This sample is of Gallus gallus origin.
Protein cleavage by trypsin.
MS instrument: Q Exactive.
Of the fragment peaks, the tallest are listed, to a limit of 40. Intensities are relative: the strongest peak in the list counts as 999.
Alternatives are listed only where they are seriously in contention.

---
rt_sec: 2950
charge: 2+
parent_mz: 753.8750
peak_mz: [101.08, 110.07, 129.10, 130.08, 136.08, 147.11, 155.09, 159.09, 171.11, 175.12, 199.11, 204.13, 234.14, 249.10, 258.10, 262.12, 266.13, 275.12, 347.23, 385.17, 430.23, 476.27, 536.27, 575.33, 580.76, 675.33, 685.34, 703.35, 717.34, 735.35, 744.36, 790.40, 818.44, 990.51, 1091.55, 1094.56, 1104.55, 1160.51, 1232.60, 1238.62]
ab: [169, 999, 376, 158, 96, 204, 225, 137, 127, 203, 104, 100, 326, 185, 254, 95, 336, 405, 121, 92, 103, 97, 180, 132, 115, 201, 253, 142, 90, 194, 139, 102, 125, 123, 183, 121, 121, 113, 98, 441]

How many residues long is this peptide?
12 amino acid residues.

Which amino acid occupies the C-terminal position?
That is lysine (K).

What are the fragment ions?
110.07 = immonium H | 129.10 = y1-H2O | 147.11 = y1 | 159.09 = immonium W | 234.14 = y2 | 275.12 = b2 | 347.23 = y3 | 385.17 = b3-H2O | 476.27 = y4 | 580.76 = b9++ | 685.34 = y11++ | 717.34 = b6 | 790.40 = y6 | 990.51 = y8 | 1104.55 = y9 | 1160.51 = b9 | 1232.60 = y10

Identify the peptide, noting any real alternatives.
{"HHQNLSWQEISK": "99%"}

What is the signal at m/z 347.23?
What appears at m/z 347.23 is y3, namely the last 3 residues (ISK), charge 1+.

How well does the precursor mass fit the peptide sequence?
We calculate m/z 753.8760, so the error is -1.4 ppm.